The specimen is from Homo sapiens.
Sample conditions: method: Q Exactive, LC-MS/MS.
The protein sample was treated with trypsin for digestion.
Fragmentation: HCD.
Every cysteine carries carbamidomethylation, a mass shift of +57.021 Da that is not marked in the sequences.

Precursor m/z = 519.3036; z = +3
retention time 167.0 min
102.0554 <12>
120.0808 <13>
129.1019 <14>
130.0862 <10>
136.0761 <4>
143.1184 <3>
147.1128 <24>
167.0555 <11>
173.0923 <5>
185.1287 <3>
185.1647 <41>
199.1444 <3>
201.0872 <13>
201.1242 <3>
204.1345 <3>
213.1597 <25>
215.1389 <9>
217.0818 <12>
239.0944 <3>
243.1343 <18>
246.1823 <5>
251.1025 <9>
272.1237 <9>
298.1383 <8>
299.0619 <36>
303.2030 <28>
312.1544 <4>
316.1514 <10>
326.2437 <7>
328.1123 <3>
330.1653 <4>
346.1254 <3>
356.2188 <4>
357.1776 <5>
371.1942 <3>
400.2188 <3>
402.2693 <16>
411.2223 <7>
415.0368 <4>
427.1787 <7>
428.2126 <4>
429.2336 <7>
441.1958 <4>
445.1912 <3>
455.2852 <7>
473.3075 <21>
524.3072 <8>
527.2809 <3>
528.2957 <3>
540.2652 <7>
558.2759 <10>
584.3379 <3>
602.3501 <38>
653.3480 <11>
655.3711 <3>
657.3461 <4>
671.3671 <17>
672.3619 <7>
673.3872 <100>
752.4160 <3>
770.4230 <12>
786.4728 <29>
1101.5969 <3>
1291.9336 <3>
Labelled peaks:
y7	673.39
a2	185.16
y6	602.35
y8	786.47
y3	303.20
b2	213.16
y1	147.11
y5	473.31
internal LE	243.13
b6	671.37
y4	402.27
y1-H2O	129.10
internal AE	201.09
internal ES	217.08
imm E	102.06
b7	770.42
b6-H2O	653.35
internal SEV	316.15
y1-NH3	130.09
internal AEA	272.12
internal LE-CO	215.14
internal SEV-H2O	298.14
b5-H2O	524.31
internal SEVI	429.23
b4	455.29
b3	326.24
y2	246.18
internal EAVG	357.18
internal AE-CO	173.09
internal LES-H2O	312.15
internal LES	330.17
internal ILE	356.22
y6-H2O	584.34
internal ESEV	445.19
internal AEAV	371.19
y7-H2O	655.37
internal ESE	346.13
b7-H2O	752.42
internal IA	185.13
internal ESE-H2O	328.11
Candidates, best first:
1. VILESEVIAEAVGVK [99%]
Modified residues: none | Molecular formula: C70H122N16O23 | Mass error: +1.3 ppm | Matched intensity: 78% | Backbone bonds with an ion: 12 of 14 | Protein match: NF-kappa-B-repressing factor (NKRF, O15226) | Position in protein: 482-496 | Measured neutral mass: 1554.889 Da | Order not shown by the fragments: V1-I2, S5-E6